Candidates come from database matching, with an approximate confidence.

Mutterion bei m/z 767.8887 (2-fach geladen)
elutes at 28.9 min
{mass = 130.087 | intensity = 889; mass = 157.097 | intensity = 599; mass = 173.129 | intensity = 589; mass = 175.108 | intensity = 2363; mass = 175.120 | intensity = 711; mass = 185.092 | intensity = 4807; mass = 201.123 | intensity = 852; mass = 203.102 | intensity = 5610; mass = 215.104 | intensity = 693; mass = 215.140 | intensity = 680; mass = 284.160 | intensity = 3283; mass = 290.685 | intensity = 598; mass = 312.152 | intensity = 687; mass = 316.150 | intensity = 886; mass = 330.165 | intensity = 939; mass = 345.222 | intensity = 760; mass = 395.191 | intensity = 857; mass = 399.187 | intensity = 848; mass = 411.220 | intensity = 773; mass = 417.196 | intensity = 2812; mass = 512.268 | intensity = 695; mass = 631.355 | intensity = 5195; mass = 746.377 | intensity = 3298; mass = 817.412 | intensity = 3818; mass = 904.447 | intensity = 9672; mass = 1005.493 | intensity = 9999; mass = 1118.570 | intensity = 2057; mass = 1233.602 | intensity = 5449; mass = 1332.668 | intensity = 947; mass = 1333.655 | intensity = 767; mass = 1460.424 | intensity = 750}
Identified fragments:
175.120 y1
345.222 y3
631.355 y6
746.377 y7
817.412 y8
904.447 y9
1005.493 y10
1118.570 y11
1233.602 y12
1332.668 y13
203.102 b2
417.196 b4
185.092 b2-H2O
284.160 b3-H2O
399.187 b4-H2O
512.268 b5-H2O
175.108 a2
173.129 TV-CO internal
201.123 TV internal
215.104 VD internal
215.140 LT internal
312.152 DLT-H2O internal
316.150 TVD internal
330.165 DLT internal
Candidate sequences:
1. TTVDLTSADGQTGLR (0.99)
Elemental formula: C62H107N19O26
Precursor mass error: -0.4 ppm
Bonds covered: 10 of 14
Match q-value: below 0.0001
From protein: DNA topoisomerase 1 (topA, A0A0H3CA12)
Protein positions: 394-408
Protein's organism: Caulobacter vibrioides
Measured neutral mass: 1533.763 Da

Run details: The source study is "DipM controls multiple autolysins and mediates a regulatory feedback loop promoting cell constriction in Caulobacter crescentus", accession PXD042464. This one is from Caulobacter vibrioides. Conditions of this sample: strain: NA1000 derivative; material: cells; extract: anti-FLAG co-immunoprecipitation after formaldehyde crosslinking. Proteolysis: trypsin. Mass spectrometer Q Exactive Plus, fragmentation HCD.